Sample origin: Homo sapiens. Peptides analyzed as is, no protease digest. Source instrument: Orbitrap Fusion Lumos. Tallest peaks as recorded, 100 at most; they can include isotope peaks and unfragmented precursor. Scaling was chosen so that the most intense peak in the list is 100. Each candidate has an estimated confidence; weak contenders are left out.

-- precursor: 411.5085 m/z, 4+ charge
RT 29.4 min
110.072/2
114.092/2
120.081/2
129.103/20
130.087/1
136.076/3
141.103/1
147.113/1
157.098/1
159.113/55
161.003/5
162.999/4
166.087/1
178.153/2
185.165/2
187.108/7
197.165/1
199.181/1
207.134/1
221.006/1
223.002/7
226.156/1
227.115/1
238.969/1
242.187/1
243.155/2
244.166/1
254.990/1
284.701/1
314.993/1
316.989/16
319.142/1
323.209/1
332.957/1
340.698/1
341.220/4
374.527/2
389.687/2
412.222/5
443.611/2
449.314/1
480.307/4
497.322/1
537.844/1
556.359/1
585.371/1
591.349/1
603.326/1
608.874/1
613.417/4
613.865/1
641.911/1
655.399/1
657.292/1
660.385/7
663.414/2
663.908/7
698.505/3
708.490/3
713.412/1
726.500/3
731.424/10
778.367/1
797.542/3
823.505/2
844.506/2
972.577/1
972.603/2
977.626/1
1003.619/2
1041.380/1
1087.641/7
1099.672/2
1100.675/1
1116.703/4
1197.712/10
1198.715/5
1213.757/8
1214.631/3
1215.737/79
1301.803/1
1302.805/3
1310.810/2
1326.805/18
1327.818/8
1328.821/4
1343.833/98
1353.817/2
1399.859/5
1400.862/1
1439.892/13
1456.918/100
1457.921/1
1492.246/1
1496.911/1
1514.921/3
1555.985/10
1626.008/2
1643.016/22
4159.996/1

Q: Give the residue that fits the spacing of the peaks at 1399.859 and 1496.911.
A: gap=97.052; residue=proline (P); residue mass=97.053

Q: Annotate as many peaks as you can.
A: y1-H2O (129.103), y1-NH3 (130.087), imm. Y (136.076), y1 (147.113), a2 (159.113), b2 (187.108), y2-H2O (226.156), internal-LK (242.187), y2 (244.166), y3-H2O (323.209), y3 (341.220), y4 (497.322), y5 (660.385), y11-H2O 2+ (663.414), y11-NH3 2+ (663.908), y6 (731.424), y7 (844.506), y8 (972.603), y10 (1215.737), b11 (1302.805), y11-NH3 (1326.805), y11-NH3 M+1 (1327.818), y11-NH3 M+2 (1328.821), y11 (1343.833), b12 (1399.859), b12 M+1 (1400.862), y12-NH3 (1439.892), y12 (1456.918), y12 M+1 (1457.921), b13 (1496.911), y13 (1555.985), prec (1643.016)

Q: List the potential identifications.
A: SVLKSRKLAYRPPK, secure

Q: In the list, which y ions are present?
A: y1, y2, y3, y4, y5, y6, y7, y8, y10, y11, y12 and y13.

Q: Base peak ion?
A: m/z 1456.918 is labelled y12, which refers to the last 12 residues (LKSRKLAYRPPK), charge 1+.